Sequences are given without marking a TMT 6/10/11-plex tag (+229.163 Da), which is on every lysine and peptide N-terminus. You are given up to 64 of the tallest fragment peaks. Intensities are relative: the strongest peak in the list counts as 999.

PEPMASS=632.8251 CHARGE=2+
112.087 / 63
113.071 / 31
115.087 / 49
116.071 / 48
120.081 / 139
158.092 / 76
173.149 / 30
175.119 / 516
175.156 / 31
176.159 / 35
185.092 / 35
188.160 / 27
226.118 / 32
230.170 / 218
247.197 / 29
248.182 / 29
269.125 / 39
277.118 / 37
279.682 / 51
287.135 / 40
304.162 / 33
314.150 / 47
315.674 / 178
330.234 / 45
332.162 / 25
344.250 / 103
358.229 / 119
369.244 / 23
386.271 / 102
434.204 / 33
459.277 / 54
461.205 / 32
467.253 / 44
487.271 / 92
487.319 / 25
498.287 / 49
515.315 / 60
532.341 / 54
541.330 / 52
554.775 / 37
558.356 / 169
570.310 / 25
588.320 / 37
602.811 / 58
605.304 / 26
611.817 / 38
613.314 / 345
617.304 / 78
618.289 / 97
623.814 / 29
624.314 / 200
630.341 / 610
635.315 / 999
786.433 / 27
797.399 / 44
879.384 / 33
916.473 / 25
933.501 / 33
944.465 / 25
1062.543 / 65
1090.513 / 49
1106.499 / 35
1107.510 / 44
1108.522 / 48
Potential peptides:
1. REDPSFER [0.90]
Modified residues: only the fixed ones
Backbone bonds with an ion: 5 of 7
Protein match: SAFB-like transcription modulator (SLTM, Q9NWH9)
Residues: 811-818
Order not shown by the fragments: P4-F6
Marked peaks:
175.119,y_1
304.162,y_2
635.315,y_5
879.384,y_7
386.271,b_1
515.315,b_2
630.341,b_3
158.092,y_1-NH3
287.135,y_2-NH3
434.204,y_3-NH3
617.304,y_5-H2O
618.289,y_5-NH3
498.287,b_2-NH3
613.314,b_3-NH3
797.399,b_5-NH3
944.465,b_6-NH3
487.319,a_2
624.314,precursor-NH3 2+
185.092,internal-PS
277.118,internal-FE
314.150,internal-PSF-H2O
332.162,internal-PSF
461.205,internal-PSFE
112.087,Imm-R-NH3
120.081,Imm-F
230.170,intact tag

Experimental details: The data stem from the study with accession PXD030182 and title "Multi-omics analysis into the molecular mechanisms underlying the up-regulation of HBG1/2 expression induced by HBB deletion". Sample from Homo sapiens. Sample details: strain: HUDEP2; material: cells; mixed conditions: wild type and HBB knockout. Proteolysis: trypsin. Fragment spectra were generated by HCD and measured on LTQ Orbitrap.